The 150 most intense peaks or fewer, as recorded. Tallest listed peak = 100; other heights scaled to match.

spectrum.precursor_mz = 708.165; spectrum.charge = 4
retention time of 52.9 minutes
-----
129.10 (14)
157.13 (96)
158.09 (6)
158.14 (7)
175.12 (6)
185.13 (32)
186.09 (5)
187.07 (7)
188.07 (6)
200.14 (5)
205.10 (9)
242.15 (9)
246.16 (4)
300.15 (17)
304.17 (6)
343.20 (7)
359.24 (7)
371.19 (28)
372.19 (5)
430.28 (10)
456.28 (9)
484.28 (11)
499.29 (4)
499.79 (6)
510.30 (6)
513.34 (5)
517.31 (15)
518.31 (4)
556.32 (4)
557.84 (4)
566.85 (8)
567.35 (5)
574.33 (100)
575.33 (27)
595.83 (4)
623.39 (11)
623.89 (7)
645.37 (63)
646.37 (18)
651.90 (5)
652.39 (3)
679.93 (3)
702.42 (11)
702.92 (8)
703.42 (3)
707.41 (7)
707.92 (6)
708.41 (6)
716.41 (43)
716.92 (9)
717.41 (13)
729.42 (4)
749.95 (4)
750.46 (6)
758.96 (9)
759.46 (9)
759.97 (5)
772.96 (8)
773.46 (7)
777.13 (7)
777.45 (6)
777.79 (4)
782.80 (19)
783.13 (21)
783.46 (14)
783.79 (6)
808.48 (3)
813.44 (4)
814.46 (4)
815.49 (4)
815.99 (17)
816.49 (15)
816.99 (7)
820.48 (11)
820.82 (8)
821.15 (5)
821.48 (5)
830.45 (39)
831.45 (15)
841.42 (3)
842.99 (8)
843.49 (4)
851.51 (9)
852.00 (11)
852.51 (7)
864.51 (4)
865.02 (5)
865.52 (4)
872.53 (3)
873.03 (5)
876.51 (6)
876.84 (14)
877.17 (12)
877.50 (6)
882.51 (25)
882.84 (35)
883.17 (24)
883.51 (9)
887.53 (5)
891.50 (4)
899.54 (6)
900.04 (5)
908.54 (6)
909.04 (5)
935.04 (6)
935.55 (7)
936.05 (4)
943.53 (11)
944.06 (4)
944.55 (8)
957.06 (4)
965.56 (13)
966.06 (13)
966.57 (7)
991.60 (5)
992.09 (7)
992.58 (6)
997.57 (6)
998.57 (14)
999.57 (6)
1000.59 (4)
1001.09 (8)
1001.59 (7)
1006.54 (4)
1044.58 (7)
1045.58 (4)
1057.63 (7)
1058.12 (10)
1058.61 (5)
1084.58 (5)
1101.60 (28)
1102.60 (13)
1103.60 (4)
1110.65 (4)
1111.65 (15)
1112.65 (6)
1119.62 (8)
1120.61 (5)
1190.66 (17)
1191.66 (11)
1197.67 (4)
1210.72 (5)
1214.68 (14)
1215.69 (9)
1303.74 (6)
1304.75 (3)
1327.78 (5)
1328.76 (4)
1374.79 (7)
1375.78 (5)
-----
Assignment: AIGELPPRDQLLAKLLGTINAAGSALAR, probability 99%
Chemical formula: C125H217N37O37 | Theoretical neutral mass: 2828.6236 Da | Cleavages seen: 22 of 27 | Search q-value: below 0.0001 | Protein match: Large ribosomal subunit protein uL10 (rplJ, B2UQY4) | Stretches of unproven order: A1-I2, P6-R8, D9-L11
Peak assignments: a2 = 157.13 | y1-NH3 = 158.09 | a2 iso1 = 158.14 | y1 = 175.12 | b2 = 185.13 | internal NA = 186.09 | internal GE = 187.07 | internal AK = 200.14 | b3 = 242.15 | y2 = 246.16 | internal IGE = 300.15 | a4 = 343.20 | y3 = 359.24 | b4 = 371.19 | y4 = 430.28 | a5 = 456.28 | b5 = 484.28 | y5 = 517.31 | y5 iso1 = 518.31 | y6-H2O = 556.32 | y6 = 574.33 | y6 iso1 = 575.33 | b11²⁺ = 595.83 | y7 = 645.37 | y7 iso1 = 646.37 | y8 = 716.41 | y8 iso1 = 717.41 | y23³⁺ = 782.80 | y23³⁺ iso1 = 783.13 | y23³⁺ iso2 = 783.46 | y23³⁺ iso3 = 783.79 | b15²⁺ = 808.48 | y9 = 830.45 | y9 iso1 = 831.45 | b16²⁺ = 865.02 | b16²⁺ iso1 = 865.52 | y26³⁺ = 882.51 | y26³⁺ iso1 = 882.84 | y26³⁺ iso2 = 883.17 | y26³⁺ iso3 = 883.51 | b18-H2O²⁺ = 935.04 | b18-H2O²⁺ iso1 = 935.55 | b18-H2O²⁺ iso2 = 936.05 | y10 = 943.53 | b18²⁺ = 944.06 | b18²⁺ iso1 = 944.55 | b19-H2O²⁺ = 991.60 | b19-NH3²⁺ = 992.09 | y20²⁺ = 998.57 | b19²⁺ = 1000.59 | b19²⁺ iso1 = 1001.09 | b19²⁺ iso2 = 1001.59 | y11 = 1044.58 | y11 iso1 = 1045.58 | b20²⁺ = 1057.63 | b20²⁺ iso1 = 1058.12 | y12-NH3 = 1084.58 | y12 = 1101.60 | y12 iso1 = 1102.60 | y12 iso2 = 1103.60 | b11 = 1190.66 | b11 iso1 = 1191.66 | y13-NH3 = 1197.67 | y13 = 1214.68 | y13 iso1 = 1215.69 | b12 = 1303.74 | b12 iso1 = 1304.75 | y14 = 1327.78 | b13 = 1374.79 | b13 iso1 = 1375.78

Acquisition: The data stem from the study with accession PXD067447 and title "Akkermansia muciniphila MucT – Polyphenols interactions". Sampled organism(s): Akkermansia muciniphila ATCC BAA-835. Cell pellets lysed by sonication in Tris buffer, proteins reduced, alkylated and trypsin digested; peptides analysed by nanoLC-MS/MS on an nLC1000 with an Orbitrap Exploris 480. Sample details: strain: MucT (ATCC BAA-835); material: cells; medium: basal medium; treatment: vehicle control; time: 12 h. Digestion was done with trypsin. Measured on Orbitrap Exploris 480 (HCD).